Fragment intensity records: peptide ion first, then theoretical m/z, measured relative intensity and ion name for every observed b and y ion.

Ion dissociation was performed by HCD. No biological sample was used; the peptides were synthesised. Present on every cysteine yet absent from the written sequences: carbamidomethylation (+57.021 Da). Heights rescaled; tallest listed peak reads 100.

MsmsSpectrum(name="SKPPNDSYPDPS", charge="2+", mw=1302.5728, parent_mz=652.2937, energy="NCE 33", Mz=[203.10, 216.13, 313.19, 318.13, 363.67, 415.18, 524.28, 551.25, 578.25, 599.77, 639.31, 726.34, 889.41, 986.46, 991.40, 1088.45, 1101.48], h=[100, 14, 1, 4, 1, 7, 1, 1, 1, 1, 2, 2, 11, 1, 1, 9, 18], assignment=["y2", "b2", "b3", "y3", "b7 2+", "y4", "b5", "b10 2+", "y5", "b11 2+", "b6", "b7", "b8", "b9", "y9", "y10", "b10"])

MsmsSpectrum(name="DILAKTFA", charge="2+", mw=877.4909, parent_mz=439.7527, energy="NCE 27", Mz=[229.12, 237.12, 325.70, 338.17, 342.20, 382.24, 395.23, 413.24, 466.27, 537.30, 541.33, 642.38, 650.39, 789.45], h=[66, 3, 14, 5, 9, 1, 1, 2, 20, 50, 1, 3, 100, 1], assignment=["b2", "y2", "y6 2+", "y3", "b3", "y7 2+", "b7 2+", "b4", "y4", "y5", "b5", "b6", "y6", "b7"])

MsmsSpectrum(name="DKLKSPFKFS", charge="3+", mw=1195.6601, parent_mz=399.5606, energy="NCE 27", Mz=[106.05, 243.16, 244.13, 253.12, 264.64, 286.67, 313.17, 335.20, 356.69, 357.21, 381.21, 408.73, 420.73, 472.78, 477.28, 485.31, 528.28, 541.32, 546.32, 572.34, 625.33, 712.37, 816.46, 840.46, 944.56], h=[16, 4, 18, 7, 1, 29, 100, 3, 18, 19, 15, 1, 6, 6, 20, 24, 18, 3, 10, 9, 31, 11, 2, 1, 1], assignment=["y1", "b4 2+", "b2", "y2", "y4 2+", "b5 2+", "y5 2+", "b6 2+", "y6 2+", "b3", "y3", "b7 2+", "y7 2+", "b8 2+", "y8 2+", "b4", "y4", "y9 2+", "b9 2+", "b5", "y5", "y6", "b7", "y7", "b8"])

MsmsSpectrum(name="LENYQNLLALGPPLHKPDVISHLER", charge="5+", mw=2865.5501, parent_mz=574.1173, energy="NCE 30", Mz=[175.12, 243.13, 277.66, 321.17, 357.18, 377.71, 417.25, 427.25, 514.29, 520.24, 533.29, 546.64, 554.30, 565.65, 597.34, 603.34, 627.02, 641.34, 648.30, 664.72, 665.86, 722.41, 754.42, 762.34, 770.93, 819.46, 847.97, 853.49, 875.43, 904.51, 940.03, 1065.57, 1193.66], h=[14, 6, 4, 5, 4, 5, 4, 12, 13, 3, 11, 83, 14, 100, 14, 49, 59, 37, 5, 12, 15, 6, 15, 33, 54, 40, 63, 30, 24, 18, 10, 37, 4], assignment=["y1", "b2", "y4 2+", "y5 2+", "b3", "y6 2+", "y3", "y7 2+", "y13 3+", "b4", "y9 2+", "y14 3+", "y4", "y15 3+", "y10 2+", "y16 3+", "y17 3+", "y5", "b5", "y18 3+", "y11 2+", "y12 2+", "y6", "b6", "y13 2+", "y14 2+", "y15 2+", "y7", "b7", "y16 2+", "y17 2+", "y9", "y10"])

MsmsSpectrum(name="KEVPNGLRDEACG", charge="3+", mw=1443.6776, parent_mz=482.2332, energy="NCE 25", Mz=[236.07, 258.14, 284.66, 307.11, 313.17, 357.21, 369.71, 447.76, 454.27, 505.27, 544.74, 568.31, 569.80, 605.31, 625.33, 685.33, 707.28, 877.38], h=[14, 1, 1, 1, 1, 3, 1, 1, 1, 1, 1, 1, 16, 100, 1, 15, 1, 1], assignment=["y2", "b2", "b5 2+", "y3", "b6 2+", "b3", "b7 2+", "b8 2+", "b4", "b9 2+", "y10 2+", "b5", "b10 2+", "b11 2+", "b6", "b12 2+", "y6", "y8"])

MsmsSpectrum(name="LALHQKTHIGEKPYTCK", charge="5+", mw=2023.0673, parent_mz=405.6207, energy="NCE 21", Mz=[147.11, 185.13, 218.14, 307.14, 334.66, 348.21, 365.85, 408.19, 411.54, 445.22, 465.27, 491.74, 530.61, 548.28, 576.29, 668.31], h=[9, 51, 10, 7, 50, 10, 18, 12, 13, 21, 47, 78, 32, 31, 100, 16], assignment=["y1", "b2", "b4 2+", "y2", "y5 2+", "b9 3+", "y9 3+", "y3", "y10 3+", "y11 3+", "b8 2+", "y8 2+", "y13 3+", "y9 2+", "y14 3+", "y5"])

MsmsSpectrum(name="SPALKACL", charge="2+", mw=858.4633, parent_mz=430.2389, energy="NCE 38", Mz=[132.10, 185.09, 256.13, 292.13, 363.17, 364.69, 369.21, 386.72, 491.26, 497.31, 568.35, 604.35, 675.39, 728.38, 772.44], h=[25, 93, 48, 78, 22, 1, 7, 32, 100, 2, 5, 45, 56, 1, 2], assignment=["y1", "b2", "b3", "y2", "y3", "b7 2+", "b4", "y7 2+", "y4", "b5", "b6", "y5", "y6", "b7", "y7"])